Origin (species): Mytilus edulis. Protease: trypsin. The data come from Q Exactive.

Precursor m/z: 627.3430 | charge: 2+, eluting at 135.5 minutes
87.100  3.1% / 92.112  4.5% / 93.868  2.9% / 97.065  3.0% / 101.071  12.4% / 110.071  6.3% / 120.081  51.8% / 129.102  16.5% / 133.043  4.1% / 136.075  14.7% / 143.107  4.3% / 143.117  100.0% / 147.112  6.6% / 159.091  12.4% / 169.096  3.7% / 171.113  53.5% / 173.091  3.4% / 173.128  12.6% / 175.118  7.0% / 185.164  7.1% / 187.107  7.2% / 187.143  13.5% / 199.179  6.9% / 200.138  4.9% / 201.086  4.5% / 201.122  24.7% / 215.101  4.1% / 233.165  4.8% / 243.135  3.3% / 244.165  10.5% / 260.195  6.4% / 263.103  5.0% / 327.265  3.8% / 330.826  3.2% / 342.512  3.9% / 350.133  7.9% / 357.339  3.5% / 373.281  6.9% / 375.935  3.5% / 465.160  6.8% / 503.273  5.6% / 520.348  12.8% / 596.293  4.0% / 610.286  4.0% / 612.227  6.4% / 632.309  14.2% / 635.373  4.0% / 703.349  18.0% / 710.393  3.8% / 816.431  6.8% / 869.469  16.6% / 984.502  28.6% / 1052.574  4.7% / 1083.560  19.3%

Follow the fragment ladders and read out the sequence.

The precursor m/z of 627.3430 at charge 2+ translates to a neutral mass of 1252.671 Da.

y series, C-terminal residue first, counted from water plus a proton (19.018):
y1 147.112: +128.094 = K
y2 260.195: +113.083 = L/I
y3 373.281: +113.086 = L/I
y4 520.348: +147.067 = F
y5 635.373: +115.025 = D
y7 869.469: +234.096 = tentatively A + Y, or F + S, or H + P, order unknown
y8 984.502: +115.033 = D
y9 1083.560: +99.058 = V
From: last y ion; to: whole peptide (MH+); difference: 170.12 = tentatively A + V, or G + L/I, order unknown

Together the steps give [gap 170.12]VD[gap 234.096]DFLLK, with each open stretch written as its mass. Any L could be I.

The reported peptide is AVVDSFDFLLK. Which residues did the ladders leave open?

Gap 170.12 -> AV (170.106)
Gap 234.096 -> SF (234.100)
Whole peptide: calculated 1252.670 Da, measured 1252.671.

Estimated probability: 99%
Peak labels: y1 (147.112); y2 (260.195); y3 (373.281); y4 (520.348); y5 (635.373); y7 (869.469); y8 (984.502); y9 (1083.560); b2 (171.113); y1-H2O (129.102); a2 (143.117); internal-VD-CO (187.107); internal-VD (215.101); internal-FD (263.103); internal-DSF (350.133); internal-DSFD (465.160); immonium F (120.081)